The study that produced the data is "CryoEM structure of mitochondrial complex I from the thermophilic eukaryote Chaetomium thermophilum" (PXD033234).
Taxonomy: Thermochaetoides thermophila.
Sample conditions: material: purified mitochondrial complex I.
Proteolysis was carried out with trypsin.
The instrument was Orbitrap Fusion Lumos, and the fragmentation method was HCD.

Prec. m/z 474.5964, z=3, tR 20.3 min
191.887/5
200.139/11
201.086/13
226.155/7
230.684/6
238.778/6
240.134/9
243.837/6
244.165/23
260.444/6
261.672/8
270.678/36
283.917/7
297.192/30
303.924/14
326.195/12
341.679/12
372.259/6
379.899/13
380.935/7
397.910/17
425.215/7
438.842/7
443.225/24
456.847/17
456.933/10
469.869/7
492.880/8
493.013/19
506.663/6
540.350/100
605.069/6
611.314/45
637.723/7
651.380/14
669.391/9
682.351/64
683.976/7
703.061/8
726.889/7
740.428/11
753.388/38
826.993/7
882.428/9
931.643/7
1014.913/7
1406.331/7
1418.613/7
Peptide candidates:
  KNEAPAAAEPAKPK (near certain, 99%)
Theoretical neutral mass: 1420.7674 Da
Precursor mass error: -0.0 ppm
Bond coverage: 7 of 13
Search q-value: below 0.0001
Source protein: Uncharacterized protein (CTHT_0070530, G0SHM2)
Location: 173-186
Species: Chaetomium thermophilum
Interpreted peaks:
200.139,internal AK
201.086,internal EA
226.155,y2-H2O
240.134,internal APA
244.165,y2
270.678,y5^2
297.192,internal PAK
326.195,y6-H2O^2
341.679,b7^2
372.259,y3
425.215,b4-H2O
443.225,b4
540.350,y5
611.314,b6
651.380,y6-H2O
669.391,y6
682.351,b7
740.428,y7
753.388,b8
882.428,b9